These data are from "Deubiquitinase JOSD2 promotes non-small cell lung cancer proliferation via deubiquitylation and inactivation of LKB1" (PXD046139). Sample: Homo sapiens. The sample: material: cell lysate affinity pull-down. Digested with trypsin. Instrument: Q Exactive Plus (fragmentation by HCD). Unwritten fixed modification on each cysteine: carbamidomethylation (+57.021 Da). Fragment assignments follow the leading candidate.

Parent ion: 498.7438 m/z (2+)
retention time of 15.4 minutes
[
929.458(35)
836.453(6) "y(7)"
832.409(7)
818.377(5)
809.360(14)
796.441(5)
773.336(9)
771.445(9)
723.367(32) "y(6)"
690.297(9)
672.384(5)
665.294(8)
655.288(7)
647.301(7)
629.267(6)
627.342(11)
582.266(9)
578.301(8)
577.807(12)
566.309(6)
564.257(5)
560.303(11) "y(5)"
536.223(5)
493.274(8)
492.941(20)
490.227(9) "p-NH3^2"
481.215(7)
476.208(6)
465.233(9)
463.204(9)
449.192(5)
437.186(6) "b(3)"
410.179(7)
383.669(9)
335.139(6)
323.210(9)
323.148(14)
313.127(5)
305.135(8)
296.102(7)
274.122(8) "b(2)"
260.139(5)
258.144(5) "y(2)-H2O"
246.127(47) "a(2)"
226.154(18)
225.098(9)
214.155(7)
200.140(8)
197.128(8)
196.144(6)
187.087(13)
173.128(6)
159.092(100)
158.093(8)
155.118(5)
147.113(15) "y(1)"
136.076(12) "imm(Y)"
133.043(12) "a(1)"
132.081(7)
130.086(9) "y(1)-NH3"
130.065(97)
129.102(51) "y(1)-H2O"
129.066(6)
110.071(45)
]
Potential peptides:
#1 CLYGNIEK: likely
Observed mass: 995.473 Da